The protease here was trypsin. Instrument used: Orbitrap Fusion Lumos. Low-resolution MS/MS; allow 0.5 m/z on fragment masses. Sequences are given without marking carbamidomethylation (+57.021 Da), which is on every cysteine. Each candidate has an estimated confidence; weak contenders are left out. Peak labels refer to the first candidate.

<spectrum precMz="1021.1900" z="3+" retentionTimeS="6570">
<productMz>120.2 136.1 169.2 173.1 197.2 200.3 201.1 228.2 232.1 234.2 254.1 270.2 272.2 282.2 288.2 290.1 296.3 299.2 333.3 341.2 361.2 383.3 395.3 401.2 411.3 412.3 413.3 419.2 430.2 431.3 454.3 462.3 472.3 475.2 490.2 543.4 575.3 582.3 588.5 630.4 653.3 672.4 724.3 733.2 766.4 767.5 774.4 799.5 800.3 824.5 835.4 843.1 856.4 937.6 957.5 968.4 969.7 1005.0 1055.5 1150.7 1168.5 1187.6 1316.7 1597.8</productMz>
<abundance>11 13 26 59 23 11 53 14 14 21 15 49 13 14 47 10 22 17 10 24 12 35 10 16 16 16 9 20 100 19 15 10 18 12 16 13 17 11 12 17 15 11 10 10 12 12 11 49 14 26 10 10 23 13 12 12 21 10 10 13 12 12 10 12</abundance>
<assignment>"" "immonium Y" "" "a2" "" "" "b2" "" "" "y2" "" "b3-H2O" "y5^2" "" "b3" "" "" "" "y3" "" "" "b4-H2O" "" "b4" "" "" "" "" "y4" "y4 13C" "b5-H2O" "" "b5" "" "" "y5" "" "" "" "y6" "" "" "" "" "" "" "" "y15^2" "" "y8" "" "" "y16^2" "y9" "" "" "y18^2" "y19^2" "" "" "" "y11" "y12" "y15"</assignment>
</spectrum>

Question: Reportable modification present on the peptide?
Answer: None to report.

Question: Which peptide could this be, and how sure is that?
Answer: SISLACEEYALNLPAIESYIGHSIPVSK (99%)

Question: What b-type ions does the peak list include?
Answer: b2, b3, b4 and b5.